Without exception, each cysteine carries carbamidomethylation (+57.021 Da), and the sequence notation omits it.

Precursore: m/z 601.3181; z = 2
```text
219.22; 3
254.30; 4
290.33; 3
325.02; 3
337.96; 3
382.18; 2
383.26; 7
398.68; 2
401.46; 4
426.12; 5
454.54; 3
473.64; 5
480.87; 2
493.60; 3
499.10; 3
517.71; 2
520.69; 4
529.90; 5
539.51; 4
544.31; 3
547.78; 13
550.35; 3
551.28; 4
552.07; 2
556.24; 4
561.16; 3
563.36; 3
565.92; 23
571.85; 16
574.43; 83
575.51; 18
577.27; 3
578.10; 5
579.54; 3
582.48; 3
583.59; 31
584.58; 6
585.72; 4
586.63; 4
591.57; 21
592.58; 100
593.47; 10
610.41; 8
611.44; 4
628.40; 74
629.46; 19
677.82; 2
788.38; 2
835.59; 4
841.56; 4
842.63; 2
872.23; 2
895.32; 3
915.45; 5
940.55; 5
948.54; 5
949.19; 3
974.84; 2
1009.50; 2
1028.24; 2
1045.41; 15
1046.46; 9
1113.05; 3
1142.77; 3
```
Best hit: RPSTADVGGVSR - probable, 90%
Calculated monoisotopic mass: 1200.6211 Da | Intensity explained: 57% | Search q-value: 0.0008 | Protein: non-specific serine/threonine protein kinase (M408DRAFT_18349, A0A0C3AQV4) | Residues: 169-180 | Residues whose order the peaks leave open: S3-D6, V7-G9, S11-R12
Peak identities:
  592.58 precursor-H2O++
  574.43 y6
  628.40 b6
  629.46 b6 iso1
  575.51 y6 iso1
  1045.41 y11
  1046.46 y11 iso1
  610.41 b6-H2O
  948.54 y10
  940.55 b10
  841.56 b9
  254.30 b2
  842.63 b9 iso1
  1009.50 b11-H2O

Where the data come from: This sample is of Serendipita vermifera MAFF 305830 origin. Proteins were digested with trypsin. MS2 resolution: low (0.5 m/z tolerance).